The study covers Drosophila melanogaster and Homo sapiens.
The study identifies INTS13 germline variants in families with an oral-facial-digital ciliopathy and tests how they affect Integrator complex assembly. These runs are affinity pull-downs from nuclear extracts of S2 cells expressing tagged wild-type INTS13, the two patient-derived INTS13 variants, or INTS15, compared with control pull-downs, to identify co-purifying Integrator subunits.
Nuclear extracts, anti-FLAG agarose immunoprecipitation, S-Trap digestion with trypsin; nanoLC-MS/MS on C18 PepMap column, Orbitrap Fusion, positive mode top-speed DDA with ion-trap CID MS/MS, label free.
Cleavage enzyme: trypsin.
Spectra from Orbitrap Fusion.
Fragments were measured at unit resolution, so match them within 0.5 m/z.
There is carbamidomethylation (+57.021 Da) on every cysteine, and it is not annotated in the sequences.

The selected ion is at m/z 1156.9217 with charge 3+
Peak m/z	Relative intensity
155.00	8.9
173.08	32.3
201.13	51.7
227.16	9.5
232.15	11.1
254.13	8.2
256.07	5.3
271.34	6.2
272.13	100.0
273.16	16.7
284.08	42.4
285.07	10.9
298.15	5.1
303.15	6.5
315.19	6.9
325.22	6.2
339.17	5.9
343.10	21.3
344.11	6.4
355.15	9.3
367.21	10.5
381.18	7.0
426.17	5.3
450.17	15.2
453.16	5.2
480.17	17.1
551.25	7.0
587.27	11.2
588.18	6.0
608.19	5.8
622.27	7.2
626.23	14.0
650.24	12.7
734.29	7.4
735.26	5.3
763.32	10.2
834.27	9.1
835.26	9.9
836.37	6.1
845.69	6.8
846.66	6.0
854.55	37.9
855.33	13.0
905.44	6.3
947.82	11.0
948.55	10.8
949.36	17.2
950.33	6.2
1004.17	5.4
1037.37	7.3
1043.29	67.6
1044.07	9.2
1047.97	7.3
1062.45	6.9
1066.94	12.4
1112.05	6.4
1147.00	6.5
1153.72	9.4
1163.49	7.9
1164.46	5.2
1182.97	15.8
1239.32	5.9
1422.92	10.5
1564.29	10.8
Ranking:
1. SLAAPGEPVGLIAAQSIGEPSTQMTLNTFHFAGR (prob. 0.99)
Elemental formula: C153H242N42O48S; Monoisotopic mass: 3467.7507 Da; Matched intensity: 66%; Backbone bonds with an ion: 20 of 33; Source protein: DNA-directed RNA polymerase I subunit RPA1 (RpI1, P91875); Residues: 1170-1203; Taxon: Drosophila melanogaster
Matched peaks: a2 at 173.08 | b2 at 201.13 | y2 at 232.15 | b3-H2O at 254.13 | b3 at 272.13 | y3 at 303.15 | a4 at 315.19 | b4-H2O at 325.22 | b4 at 343.10 | y4 at 450.17 | b6-NH3 at 480.17 | y5 at 587.27 | b7-H2O at 608.19 | b7 at 626.23 | y6 at 734.29 | y7 at 835.26 | y7 M+1 at 836.37 | y15^2+ at 854.55 | y17^2+ at 947.82 | y27^3+ at 948.55 | y8 at 949.36 | y8 M+1 at 950.33 | y18^2+ at 1004.17 | y30^3+ at 1043.29 | y19^2+ at 1047.97 | y9 at 1062.45 | y31^3+ at 1066.94 | y21^2+ at 1147.00 | b24^2+ at 1153.72 | y10 at 1163.49 | y10 M+1 at 1164.46 | y22^2+ at 1182.97 | y23^2+ at 1239.32